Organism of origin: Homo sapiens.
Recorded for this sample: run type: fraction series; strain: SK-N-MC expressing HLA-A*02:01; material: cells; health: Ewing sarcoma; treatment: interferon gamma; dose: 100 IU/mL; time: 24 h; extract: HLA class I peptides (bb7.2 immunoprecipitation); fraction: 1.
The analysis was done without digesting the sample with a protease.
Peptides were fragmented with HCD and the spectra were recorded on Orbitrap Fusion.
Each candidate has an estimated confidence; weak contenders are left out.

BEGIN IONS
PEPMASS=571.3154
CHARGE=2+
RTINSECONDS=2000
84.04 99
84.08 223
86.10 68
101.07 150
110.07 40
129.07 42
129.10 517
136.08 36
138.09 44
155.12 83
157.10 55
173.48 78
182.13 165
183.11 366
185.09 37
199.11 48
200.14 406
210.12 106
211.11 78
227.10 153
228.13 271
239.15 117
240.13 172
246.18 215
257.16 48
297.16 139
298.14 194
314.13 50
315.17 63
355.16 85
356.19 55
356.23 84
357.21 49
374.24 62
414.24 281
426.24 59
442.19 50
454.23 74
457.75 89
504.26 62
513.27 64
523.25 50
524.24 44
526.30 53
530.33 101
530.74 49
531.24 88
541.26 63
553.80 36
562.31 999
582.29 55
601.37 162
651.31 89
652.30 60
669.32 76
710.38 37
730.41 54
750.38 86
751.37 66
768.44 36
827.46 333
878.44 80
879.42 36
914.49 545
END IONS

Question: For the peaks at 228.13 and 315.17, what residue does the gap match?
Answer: Gap: 87.04 | Match: serine (S) | Residue mass: 87.03

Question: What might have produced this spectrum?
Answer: QVSPEAGVQKV (almost certain, 99%)

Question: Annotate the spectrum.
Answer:
imm(E-H2O)	84.04
imm(K-NH3)	84.08
a1	101.07
internal AG	129.07
internal GV-CO	129.10
internal GV	157.10
internal SP	185.09
internal PE-CO	199.11
a2	200.14
b2-H2O	210.12
b2-NH3	211.11
internal PE	227.10
b2	228.13
y2	246.18
internal QK	257.16
b3-H2O	297.16
b3-NH3	298.14
internal SPE	314.13
b3	315.17
internal PEAG	355.16
internal AGVQ	356.19
y3-H2O	356.23
y3-NH3	357.21
y3	374.24
y8 2+	414.24
internal PEAGV	454.23
y9 2+	457.75
b10-NH3 2+	504.26
a5	513.27
b5-H2O	523.25
b5-NH3	524.24
y5	530.33
b5	541.26
p-H2O 2+	562.31
internal PEAGVQ	582.29
y6	601.37
b7-H2O	651.31
b7-NH3	652.30
b7	669.32
y7	730.41
b8-H2O	750.38
b8-NH3	751.37
y8	827.46
b9-H2O	878.44
b9-NH3	879.42
y9	914.49

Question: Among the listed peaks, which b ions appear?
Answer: b2, b3, b5 and b7.

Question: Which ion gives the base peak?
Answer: That peak, m/z 562.31, is p-H2O 2+: the whole peptide after loss of water.